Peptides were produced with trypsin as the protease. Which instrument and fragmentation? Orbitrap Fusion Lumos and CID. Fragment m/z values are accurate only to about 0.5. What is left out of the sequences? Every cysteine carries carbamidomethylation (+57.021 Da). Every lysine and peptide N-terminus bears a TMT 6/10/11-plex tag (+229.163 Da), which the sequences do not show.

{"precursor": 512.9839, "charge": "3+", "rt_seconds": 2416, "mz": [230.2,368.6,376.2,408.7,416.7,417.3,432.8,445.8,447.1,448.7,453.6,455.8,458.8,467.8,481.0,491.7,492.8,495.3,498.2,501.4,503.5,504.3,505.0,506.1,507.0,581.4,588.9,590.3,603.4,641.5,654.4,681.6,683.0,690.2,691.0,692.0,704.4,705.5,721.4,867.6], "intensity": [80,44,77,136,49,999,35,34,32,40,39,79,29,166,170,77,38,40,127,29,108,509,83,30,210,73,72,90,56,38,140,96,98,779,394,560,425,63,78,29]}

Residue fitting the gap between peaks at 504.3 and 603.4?
A difference of 99.1 is observed; it matches valine (V), residue mass 99.1.

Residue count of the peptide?
The peptide is 7 residues long.

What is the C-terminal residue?
Lysine (K).

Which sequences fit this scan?
MKDTVQK
Confidence in the match: 0.99

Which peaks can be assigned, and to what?
b(3)++ (417.3) | a(2) (690.2) | y(2) (504.3) | y(4) (704.4) | prec-H2O+++ (507.0) | b(4)++ (467.8) | y(1) (376.2) | b(6)++ (581.4) | y(6)++ (588.9) | y(4) 13C (705.5) | y(3) (603.4)